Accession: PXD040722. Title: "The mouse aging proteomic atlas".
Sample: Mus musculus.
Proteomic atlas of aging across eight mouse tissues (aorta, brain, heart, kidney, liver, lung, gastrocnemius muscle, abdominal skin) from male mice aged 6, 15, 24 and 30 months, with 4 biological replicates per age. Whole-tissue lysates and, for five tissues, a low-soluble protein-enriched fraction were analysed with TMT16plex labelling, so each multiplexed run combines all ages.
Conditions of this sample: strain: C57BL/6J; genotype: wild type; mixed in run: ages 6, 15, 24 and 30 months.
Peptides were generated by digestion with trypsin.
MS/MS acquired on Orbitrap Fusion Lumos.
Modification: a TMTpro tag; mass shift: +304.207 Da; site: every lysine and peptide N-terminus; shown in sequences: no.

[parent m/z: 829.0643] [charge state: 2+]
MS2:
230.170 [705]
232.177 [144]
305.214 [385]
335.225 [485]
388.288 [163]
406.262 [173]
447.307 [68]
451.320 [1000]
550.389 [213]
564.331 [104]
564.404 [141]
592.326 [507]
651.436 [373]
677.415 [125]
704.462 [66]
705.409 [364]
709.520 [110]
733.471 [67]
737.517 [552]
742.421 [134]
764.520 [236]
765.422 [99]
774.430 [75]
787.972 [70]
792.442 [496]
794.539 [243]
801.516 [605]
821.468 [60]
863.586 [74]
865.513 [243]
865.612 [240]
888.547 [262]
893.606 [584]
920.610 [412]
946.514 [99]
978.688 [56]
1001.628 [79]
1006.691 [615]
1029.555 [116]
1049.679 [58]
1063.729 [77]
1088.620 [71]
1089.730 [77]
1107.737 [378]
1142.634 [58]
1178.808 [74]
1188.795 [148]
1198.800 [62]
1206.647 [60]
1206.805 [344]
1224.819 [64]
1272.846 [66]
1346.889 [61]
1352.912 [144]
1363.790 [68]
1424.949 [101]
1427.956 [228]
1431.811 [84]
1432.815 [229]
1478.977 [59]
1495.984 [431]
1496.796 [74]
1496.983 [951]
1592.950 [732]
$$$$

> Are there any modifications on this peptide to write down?
Nope.

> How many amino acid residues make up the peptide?
It has 7 residues.

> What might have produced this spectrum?
1. KGVITVK [secure, 99%]

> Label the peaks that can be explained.
whole tag (305.214), y1 (451.320), y2 (550.389), y3 (651.436), a1 (709.520), b1 (737.517), y4 (764.520), b2 (794.539), y5 (863.586), a3 (865.612), b3 (893.606), y6 (920.610), b4 (1006.691), b5-H2O (1089.730), b5 (1107.737), a6 (1178.808), b6-H2O (1188.795), b6 (1206.805)

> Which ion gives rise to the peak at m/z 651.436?
m/z 651.436: y3, the last 3 residues (TVK), charge 1+.

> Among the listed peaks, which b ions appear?
b1, b2, b3, b4, b5 and b6.